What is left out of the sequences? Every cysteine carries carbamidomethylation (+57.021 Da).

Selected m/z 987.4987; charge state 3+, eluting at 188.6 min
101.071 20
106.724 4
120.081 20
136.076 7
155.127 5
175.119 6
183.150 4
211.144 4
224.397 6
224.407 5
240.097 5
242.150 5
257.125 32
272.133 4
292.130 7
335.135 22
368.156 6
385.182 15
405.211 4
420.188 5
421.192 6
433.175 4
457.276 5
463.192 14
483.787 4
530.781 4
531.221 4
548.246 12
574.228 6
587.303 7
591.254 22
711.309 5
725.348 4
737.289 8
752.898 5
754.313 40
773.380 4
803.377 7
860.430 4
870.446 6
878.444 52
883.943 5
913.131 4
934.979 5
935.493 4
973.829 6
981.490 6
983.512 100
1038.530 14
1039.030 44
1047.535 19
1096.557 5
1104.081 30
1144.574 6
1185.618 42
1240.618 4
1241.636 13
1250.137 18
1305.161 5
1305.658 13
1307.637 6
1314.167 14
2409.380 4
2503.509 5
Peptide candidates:
#1 [Carbamyl]-YQQQYLQPLPLTHYELVTDAFGHR (confidence 0.99)
Elemental formula: C136H198N36O39
Share of listed intensity explained: 79%
Precursor neutral mass: 2959.474 Da
Order not shown by the fragments: Y1-Q2, P10-L11, T12-H13, E15-V17, T18-D19, A20-H23
Assigned peaks: 983.512 y(17)(2+), 878.444 y(15)(2+), 1039.030 y(18)-17(2+), 1185.618 y(20)(2+), 754.313 b(5), 257.125 internal QQ, 1104.081 y(19)(2+), 591.254 b(4), 335.135 b(2), 120.081 F immonium, 101.071 Q immonium, 1047.535 y(18)(2+), 385.182 internal QQQ, 1038.530 y(18)-18(2+), 463.192 b(3), 1305.658 y(22)-17(2+)+i, 548.246 internal QQQY, 737.289 b(5)-17, 136.076 Y immonium, 292.130 internal QY, 587.303 y(5), 803.377 y(7), 1307.637 y(11), 1144.574 y(10), 981.490 parent-18(3+), 574.228 b(4)-17, 175.119 y(1), 242.150 internal LQ, 420.188 internal QQY, 934.979 y(16)(2+), 1305.161 y(22)-17(2+), 405.211 internal QYL, 531.221 internal THYE, 773.380 y(13)(2+), 183.150 internal PL-28, 211.144 internal PL

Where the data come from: Sample species: Homo sapiens. Recorded for this sample: material: cells; strain: 143B.TK- and its rho0 derivative (mixed); method: SILAC labelling, Q Exactive; silac mix: rho0 cells versus parental 143B.TK- cells. The digest was prepared with trypsin. MS/MS fragmentation: HCD.